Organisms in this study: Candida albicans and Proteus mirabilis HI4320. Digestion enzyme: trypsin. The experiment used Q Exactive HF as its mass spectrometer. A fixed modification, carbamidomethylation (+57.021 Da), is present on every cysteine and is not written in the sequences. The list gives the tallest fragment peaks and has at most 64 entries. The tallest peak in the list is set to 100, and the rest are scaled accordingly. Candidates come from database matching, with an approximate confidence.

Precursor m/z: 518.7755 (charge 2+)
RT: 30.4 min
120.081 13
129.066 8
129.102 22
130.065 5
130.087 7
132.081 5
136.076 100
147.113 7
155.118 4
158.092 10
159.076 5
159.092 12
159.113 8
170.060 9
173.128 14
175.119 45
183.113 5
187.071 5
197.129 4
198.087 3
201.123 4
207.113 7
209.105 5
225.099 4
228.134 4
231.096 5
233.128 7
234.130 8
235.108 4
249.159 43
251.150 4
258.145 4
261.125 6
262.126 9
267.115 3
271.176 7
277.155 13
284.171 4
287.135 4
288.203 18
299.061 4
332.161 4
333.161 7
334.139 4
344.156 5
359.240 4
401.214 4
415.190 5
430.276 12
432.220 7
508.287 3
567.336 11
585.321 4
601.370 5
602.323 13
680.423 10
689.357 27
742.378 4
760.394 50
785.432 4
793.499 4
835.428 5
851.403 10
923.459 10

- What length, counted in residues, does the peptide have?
  10 residues long.

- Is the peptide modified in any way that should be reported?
  No.

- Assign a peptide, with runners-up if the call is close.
  LYASGLAGER
Match probability: 0.99

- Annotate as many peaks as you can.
  * 129.066 = int(AG)
* 136.076 = imm(Y)
* 158.092 = y1-NH3
* 159.076 = int(AS)
* 175.119 = y1
* 187.071 = int(GE)
* 207.113 = int(YA-CO)
* 235.108 = int(YA)
* 249.159 = a2
* 258.145 = int(SGL)
* 277.155 = b2
* 287.135 = y2-NH3
* 344.156 = y3-NH3
* 415.190 = y4-NH3
* 432.220 = y4
* 602.323 = y6
* 689.357 = y7
* 742.378 = y8-H2O
* 760.394 = y8
* 923.459 = y9

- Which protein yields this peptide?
  Glutamate synthase [NADPH] large chain (gltB, B4EXM7, Proteus mirabilis), residues 1337 to 1346.

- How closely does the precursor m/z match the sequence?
  The calculated m/z comes out at 518.7747, for an error of +1.5 ppm.